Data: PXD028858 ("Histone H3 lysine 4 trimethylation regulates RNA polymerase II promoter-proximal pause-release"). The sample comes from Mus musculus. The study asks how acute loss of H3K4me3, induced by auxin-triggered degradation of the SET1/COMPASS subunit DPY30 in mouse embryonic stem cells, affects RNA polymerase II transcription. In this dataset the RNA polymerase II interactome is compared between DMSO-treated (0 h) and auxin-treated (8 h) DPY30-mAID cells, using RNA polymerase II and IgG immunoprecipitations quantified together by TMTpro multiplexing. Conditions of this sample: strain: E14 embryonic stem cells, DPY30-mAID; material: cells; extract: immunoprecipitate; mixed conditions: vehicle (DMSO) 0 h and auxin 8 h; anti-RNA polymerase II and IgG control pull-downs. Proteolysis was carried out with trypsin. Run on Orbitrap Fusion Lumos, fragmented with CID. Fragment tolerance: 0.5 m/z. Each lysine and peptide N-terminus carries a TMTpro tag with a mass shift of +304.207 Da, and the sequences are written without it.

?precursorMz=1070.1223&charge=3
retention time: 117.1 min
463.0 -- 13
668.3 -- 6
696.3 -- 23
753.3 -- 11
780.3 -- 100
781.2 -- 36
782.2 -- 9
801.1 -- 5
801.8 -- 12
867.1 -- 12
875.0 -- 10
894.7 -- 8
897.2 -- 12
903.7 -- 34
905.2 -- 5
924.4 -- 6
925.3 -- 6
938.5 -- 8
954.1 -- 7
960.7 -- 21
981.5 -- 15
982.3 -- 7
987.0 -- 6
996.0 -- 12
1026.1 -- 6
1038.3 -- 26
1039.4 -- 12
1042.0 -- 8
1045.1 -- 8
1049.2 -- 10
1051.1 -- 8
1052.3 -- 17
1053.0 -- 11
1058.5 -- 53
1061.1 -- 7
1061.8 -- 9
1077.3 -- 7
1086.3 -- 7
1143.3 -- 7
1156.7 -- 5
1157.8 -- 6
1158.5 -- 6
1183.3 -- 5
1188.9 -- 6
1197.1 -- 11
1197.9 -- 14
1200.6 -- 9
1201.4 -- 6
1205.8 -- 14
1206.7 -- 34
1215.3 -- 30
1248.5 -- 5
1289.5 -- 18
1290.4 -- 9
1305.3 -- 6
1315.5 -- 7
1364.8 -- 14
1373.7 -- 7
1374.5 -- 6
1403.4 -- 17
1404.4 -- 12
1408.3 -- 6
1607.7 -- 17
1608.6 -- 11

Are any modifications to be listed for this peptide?
No modifications to list.

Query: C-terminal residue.
R (arginine).

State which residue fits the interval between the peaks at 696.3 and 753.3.
That is a gap of 57.0, so it matches glycine (G) (residue mass 57.0).

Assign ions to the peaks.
{"y5": 463.0, "a5": 668.3, "b5": 696.3, "b6": 753.3, "y8": 780.3, "y8 iso1": 781.2, "y18^2": 801.8, "y9": 867.1, "y19^2": 875.0, "b8": 897.2, "y20^2": 903.7, "y10": 924.4, "b18-H2O^2": 938.5, "y21^2": 960.7, "y11": 981.5, "y11 iso1": 982.3, "y12": 1038.3, "y12 iso1": 1039.4, "y22^2": 1042.0, "y25^2": 1156.7, "y13-H2O": 1183.3, "b25^2": 1215.3, "b12": 1289.5, "b12 iso1": 1290.4, "y15": 1315.5, "b28^2": 1373.7, "b13": 1403.4, "b13 iso1": 1404.4, "b15": 1607.7, "b15 iso1": 1608.6}

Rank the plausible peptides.
GGGGYGGSGDGYNGFGNDGGYGGGSPGYSGGSR
How sure: 99%

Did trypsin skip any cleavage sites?
Zero missed sites.

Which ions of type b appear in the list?
b5, b6, b8, b12, b13, b15, b25 and b28.

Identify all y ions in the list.
y5, y8, y9, y10, y11, y12, y15, y18, y19, y20, y21, y22 and y25.

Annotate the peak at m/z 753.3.
The ion b6 accounts for m/z 753.3: the first 6 residues (GGGGYG), charge 1+.